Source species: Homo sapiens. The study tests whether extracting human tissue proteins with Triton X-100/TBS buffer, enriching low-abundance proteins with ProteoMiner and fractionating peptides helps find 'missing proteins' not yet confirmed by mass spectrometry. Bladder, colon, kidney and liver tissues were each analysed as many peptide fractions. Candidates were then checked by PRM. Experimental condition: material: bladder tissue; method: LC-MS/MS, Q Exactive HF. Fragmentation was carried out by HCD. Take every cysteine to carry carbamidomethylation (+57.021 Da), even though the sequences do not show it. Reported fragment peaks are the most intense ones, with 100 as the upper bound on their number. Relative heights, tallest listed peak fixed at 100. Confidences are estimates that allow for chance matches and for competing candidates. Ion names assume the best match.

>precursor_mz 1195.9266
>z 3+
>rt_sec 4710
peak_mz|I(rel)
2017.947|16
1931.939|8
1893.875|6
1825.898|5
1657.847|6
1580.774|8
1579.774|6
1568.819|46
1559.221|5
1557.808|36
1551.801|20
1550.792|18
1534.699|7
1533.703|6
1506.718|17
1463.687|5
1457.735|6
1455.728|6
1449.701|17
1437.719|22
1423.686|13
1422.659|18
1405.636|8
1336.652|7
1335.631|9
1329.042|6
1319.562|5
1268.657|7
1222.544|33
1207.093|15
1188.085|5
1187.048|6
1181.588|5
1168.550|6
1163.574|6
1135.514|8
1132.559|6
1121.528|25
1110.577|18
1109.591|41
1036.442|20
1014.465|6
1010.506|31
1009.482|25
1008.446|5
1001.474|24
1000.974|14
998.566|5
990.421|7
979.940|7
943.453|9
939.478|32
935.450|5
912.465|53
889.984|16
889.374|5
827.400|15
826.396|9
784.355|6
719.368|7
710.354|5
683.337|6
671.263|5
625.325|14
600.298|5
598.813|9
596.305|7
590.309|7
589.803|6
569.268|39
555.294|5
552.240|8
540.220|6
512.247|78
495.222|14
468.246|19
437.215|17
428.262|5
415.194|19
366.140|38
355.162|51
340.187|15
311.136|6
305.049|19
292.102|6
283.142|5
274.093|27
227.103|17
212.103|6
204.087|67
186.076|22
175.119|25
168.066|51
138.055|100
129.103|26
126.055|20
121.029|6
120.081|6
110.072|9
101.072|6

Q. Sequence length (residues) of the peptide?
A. Its length is 34 residues.

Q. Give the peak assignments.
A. y4 (415.194); y5 +P (512.247); y6 +G (569.268); y8 +SQ (784.355); y10 +HD (1036.442); y11 +V (1135.514); y12 +S (1222.544); y13 +L (1335.631); y14 +S (1422.659); y19 (2017.947); y19++ (1009.482); b5 (600.298); b7 +PE (826.396); b8 +I (939.478); b9 +A (1010.506); b10 +V (1109.591); b10++ (555.294); b11++ +S (598.813); b14 +AST (1455.728); b15 +I (1568.819); y5-NH3 (495.222); y6-NH3 (552.240); y14-NH3 (1405.636); y15-NH3 (1533.703); y19-NH3++ (1000.974); b3-NH3 (340.187); b4-H2O (468.246); b11-H2O++ (589.803); b12-H2O++ (625.325); b14-H2O (1437.719); b14-H2O++ (719.368); b15-NH3 (1551.801); internal NP (212.103); internal PE (227.103); internal QGP (283.142); internal PEQ (355.162); internal PEQIQ (596.305); internal PEQIQS (683.337); imm. Q (101.072); imm. H (110.072); b11-H2O++ isotope (590.309); y19-NH3++ isotope (1001.474); y15-NH3 isotope (1534.699)

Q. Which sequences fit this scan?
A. VKEENPEIAVSASTIPEQIQSLSVHDSQGPPNAN
Confidence: confident
Other contenders: none